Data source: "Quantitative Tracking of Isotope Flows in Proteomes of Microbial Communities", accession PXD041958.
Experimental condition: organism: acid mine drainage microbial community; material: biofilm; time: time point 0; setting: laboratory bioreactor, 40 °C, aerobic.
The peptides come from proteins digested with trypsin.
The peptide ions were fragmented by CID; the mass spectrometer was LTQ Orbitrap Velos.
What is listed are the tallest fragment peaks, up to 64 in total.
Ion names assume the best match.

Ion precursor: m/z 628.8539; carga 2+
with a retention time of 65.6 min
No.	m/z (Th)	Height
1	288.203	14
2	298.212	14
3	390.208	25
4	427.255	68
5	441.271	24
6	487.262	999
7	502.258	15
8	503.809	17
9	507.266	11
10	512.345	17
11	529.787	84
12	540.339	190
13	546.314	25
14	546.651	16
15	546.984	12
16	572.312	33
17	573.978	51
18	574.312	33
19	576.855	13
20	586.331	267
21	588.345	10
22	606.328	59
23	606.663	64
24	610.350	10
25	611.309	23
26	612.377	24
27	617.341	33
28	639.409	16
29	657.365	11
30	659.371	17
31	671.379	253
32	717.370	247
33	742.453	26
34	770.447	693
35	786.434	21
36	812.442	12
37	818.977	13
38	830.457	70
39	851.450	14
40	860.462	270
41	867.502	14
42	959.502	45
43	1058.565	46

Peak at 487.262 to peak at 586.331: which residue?
gap=99.069; residue=valine (V); residue mass=99.068

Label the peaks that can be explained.
298.21 (b(3)); 390.21 (y(3)); 427.26 (b(4)); 441.27 (int(VVEI)); 487.26 (y(4)); 512.35 (a(5)); 529.79 (y(9)^2); 540.34 (b(5)); 586.33 (y(5)); 671.38 (b(6)); 717.37 (y(6)); 742.45 (a(7)); 770.45 (b(7)); 812.44 (y(7)-H2O); 830.46 (y(7)); 867.50 (b(8)); 959.50 (y(8)); 1058.57 (y(9))

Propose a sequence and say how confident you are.
VVVEIMVPSQR
Posterior probability: 0.99

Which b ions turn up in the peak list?
b3, b4, b5, b6, b7 and b8.

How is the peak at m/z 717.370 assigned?
Peak at m/z 717.370, assigned y(6): the last 6 residues (MVPSQR), charge 1+.